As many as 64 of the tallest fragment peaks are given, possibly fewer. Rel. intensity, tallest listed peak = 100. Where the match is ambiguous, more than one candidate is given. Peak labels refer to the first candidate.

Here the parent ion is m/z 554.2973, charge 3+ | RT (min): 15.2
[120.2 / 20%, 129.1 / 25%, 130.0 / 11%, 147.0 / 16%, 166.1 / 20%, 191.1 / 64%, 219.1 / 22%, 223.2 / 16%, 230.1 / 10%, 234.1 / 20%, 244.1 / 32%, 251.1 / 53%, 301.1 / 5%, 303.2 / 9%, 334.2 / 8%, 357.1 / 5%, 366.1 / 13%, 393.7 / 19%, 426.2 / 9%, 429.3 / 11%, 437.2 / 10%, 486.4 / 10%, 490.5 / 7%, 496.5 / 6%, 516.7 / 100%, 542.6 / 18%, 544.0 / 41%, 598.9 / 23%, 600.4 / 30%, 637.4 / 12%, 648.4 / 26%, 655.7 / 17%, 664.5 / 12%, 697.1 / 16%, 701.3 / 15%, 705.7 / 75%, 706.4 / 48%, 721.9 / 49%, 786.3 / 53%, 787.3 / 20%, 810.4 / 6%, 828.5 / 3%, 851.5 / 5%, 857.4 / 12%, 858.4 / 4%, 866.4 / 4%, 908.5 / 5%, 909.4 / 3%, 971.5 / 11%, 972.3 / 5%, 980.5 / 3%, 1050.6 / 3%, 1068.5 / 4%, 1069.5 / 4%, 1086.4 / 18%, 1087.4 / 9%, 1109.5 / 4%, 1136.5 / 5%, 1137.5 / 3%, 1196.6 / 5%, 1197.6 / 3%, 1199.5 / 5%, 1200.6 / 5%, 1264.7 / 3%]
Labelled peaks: 129.1 is y1-H2O, 147.0 is y1, 223.2 is a2, 230.1 is y4++, 251.1 is b2, 366.1 is b3, 426.2 is y7++, 437.2 is a4, 516.7 is y13+++, 598.9 is y10++, 637.4 is b11++, 648.4 is y11++, 697.1 is y12-H2O++, 705.7 is y12++, 810.4 is b7, 851.5 is y7, 980.5 is y8, 1109.5 is y9, 1196.6 is y10, 1197.6 is y10 isotope
Peptide matches: {"LHDVSEEVHRALQK": "98%"}
Formula: C71H117N23O23 | Measured neutral mass: 1659.870 Da

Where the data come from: Cleaved with trypsin. Instrument used: Orbitrap Fusion. Fragmentation used: HCD. Fragment m/z values are accurate only to about 0.5.